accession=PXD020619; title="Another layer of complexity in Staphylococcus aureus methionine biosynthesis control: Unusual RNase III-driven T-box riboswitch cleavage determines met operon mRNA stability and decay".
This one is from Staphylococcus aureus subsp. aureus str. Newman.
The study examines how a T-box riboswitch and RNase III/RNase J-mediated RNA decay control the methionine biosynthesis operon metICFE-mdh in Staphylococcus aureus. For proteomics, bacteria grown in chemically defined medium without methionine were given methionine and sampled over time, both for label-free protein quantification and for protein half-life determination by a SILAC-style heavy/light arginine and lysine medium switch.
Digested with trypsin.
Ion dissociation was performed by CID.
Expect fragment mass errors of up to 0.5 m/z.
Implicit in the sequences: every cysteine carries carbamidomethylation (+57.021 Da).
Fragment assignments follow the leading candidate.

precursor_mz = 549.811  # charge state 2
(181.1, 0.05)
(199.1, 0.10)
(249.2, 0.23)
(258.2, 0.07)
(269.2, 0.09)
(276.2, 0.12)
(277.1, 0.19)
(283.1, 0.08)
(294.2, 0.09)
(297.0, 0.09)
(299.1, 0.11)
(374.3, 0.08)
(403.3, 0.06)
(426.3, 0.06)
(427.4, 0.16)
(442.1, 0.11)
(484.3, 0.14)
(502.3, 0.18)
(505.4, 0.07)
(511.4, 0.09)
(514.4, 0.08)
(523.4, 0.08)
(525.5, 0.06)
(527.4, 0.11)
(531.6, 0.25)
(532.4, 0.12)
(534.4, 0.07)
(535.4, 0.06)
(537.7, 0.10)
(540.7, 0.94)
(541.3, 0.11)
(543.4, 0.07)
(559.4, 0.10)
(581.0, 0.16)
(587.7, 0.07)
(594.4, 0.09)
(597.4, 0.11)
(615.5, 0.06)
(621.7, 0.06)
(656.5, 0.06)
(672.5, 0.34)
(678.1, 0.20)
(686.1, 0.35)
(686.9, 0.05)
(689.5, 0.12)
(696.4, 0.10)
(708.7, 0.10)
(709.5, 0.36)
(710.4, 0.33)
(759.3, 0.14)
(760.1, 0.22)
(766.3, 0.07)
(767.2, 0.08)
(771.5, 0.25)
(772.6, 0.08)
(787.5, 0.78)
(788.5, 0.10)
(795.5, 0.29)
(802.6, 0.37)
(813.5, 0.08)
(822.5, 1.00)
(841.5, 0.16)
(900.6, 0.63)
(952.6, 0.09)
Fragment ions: 181.1 (b(2)-H2O); 199.1 (b(2)); 294.2 (b(3)-H2O); 374.3 (y(3)); 427.4 (b(4)); 484.3 (b(5)); 502.3 (y(4)); 540.7 (parent-H2O^2); 597.4 (b(6)); 615.5 (y(5)); 672.5 (y(6)); 787.5 (y(7)); 788.5 (y(7) M+1); 822.5 (b(8)-NH3); 900.6 (y(8)); 952.6 (b(9))
Top hit: [Delta:H(2)C(2)]-ATIDGLQNLK
Match probability: 0.65
Competing matches: none of these, 0.35